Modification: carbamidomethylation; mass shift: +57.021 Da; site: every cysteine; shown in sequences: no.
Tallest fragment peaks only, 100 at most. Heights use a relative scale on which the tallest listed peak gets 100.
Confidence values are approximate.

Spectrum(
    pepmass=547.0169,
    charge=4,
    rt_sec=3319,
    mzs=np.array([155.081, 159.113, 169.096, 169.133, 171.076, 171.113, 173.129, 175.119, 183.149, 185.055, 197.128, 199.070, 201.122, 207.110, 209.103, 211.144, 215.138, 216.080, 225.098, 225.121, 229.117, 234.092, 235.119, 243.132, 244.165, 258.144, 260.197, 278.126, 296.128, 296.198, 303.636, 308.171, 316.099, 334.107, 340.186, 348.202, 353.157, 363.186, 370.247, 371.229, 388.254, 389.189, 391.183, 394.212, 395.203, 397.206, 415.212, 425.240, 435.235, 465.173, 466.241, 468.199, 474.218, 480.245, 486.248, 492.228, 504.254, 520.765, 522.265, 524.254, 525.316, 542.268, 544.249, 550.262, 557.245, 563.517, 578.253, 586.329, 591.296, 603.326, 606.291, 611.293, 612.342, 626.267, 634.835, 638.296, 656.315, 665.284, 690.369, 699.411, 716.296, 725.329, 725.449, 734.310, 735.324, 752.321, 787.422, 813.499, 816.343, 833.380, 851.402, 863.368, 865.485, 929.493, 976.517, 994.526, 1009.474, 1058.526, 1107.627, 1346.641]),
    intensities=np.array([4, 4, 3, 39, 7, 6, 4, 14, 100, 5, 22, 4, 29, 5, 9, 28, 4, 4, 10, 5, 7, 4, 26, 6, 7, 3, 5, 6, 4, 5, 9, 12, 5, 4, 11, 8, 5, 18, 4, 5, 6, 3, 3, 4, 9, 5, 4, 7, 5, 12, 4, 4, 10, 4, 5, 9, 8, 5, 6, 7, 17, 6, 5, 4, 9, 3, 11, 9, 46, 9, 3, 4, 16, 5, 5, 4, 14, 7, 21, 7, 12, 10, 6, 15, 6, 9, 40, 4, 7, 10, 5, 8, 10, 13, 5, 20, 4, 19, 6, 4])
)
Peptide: VAHSFNCTPIEGM[Oxidation]LSHQLK - firm
Modified residues: oxidation on M13; Formula: C94H149N27O29S2; Monoisotopic mass: 2184.0456 Da; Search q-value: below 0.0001; Protein: Proliferation-associated protein 2G4 (PA2G4, Q9UQ80); Taxon: Homo sapiens; Measured neutral mass: 2184.038 Da; Order taken from the database: V1-A2, P9-I10, G12-L14, L18-K19
Fragment annotation: 994.526 y9-CH4SO | 1058.526 y9 | 525.316 y4 | 612.342 y5 | 656.315 b6 | 929.493 y8 | 308.171 b3 | 865.485 y8-CH4SO | 395.203 b4 | 524.254 b5-H2O | 816.343 b7 | 542.268 b5 | 171.113 b2 | 388.254 y3 | 260.197 y2 | 371.229 y3-NH3 | 520.765 y9-H2O 2+ | 634.835 y11 2+ | 370.247 y3-H2O | 638.296 b6-H2O

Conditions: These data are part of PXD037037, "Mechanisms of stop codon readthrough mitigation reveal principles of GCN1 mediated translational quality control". The study covers Caenorhabditis elegans and Homo sapiens. Protease for the digest: trypsin. MS instrument: Q Exactive HF | fragmentation: HCD.